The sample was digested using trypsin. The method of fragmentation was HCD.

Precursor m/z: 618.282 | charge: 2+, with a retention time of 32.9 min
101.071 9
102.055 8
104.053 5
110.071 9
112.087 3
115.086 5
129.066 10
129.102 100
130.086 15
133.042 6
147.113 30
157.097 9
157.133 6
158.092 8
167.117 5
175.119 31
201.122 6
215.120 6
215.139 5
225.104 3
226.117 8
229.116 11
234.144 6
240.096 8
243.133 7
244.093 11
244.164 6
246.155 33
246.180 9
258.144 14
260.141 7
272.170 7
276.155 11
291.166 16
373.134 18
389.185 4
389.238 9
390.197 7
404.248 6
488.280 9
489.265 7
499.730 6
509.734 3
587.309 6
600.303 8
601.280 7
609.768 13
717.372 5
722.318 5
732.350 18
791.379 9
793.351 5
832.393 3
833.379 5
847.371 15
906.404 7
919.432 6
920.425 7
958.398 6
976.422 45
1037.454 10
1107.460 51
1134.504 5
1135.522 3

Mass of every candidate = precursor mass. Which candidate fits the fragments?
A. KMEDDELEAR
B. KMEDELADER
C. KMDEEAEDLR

KMEDDELEAR (A). A count of matched b and y ions gives 9 for A, 7 for B and 5 for C.

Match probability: 0.99
Peaks accounted for: immonium E = 102.06; immonium M = 104.05; immonium R-NH3 = 112.09; y1-NH3 = 158.09; y1 = 175.12; y2 = 246.16; b2 = 260.14; b3 = 389.19; y4 = 488.28; y5-NH3 = 600.30; precursor-NH3++ = 609.77; y6 = 732.35; y7 = 847.37; y8-H2O = 958.40; y8 = 976.42; y9 = 1107.46